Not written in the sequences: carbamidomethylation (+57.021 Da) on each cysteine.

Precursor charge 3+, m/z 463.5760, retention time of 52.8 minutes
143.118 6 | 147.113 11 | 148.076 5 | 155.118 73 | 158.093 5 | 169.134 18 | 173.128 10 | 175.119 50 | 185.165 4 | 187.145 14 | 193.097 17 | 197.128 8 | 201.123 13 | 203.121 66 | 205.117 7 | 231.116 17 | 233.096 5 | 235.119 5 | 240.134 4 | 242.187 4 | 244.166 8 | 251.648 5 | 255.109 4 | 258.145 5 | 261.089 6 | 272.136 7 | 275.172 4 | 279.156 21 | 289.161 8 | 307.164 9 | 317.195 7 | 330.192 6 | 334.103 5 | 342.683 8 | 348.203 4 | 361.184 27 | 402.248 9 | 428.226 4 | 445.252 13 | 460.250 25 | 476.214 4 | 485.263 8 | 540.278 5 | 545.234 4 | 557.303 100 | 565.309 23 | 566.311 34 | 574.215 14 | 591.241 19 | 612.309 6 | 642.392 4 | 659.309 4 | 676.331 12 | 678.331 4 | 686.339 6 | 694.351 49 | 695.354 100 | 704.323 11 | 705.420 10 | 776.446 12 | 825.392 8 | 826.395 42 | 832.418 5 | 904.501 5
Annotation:
175.12,y1 +R
361.18,y3 +AD
460.25,y4 +V
557.30,y5 +P
279.16,y5^2
258.15,b2 +KE
476.21,b3 +W[+31.9898]
591.24,b4 +D
704.32,b5 +L
832.42,b6 +K
158.09,y1-NH3
272.14,y2-H2O
540.28,y5-NH3
240.13,b2-H2O
574.22,b4-NH3
676.33,a5
Top hit: KEW[+31.9898]DLKPVADR
How sure: high, 90%
Close rivals: none found
PTMs: dioxidation on W3 | Formula: C61H97N17O20 | Intensity explained: 31% | Order taken from the database: K1-E2, A9-D10

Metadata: organism=Rattus norvegicus. Recorded for this sample: strain: Sprague-Dawley; material: liver; treatment: disulfiram; dose: 100 mg/kg body weight; medium: standard diet; time: 12 weeks. The digesting enzyme was trypsin. Which instrument and fragmentation? Q Exactive and HCD.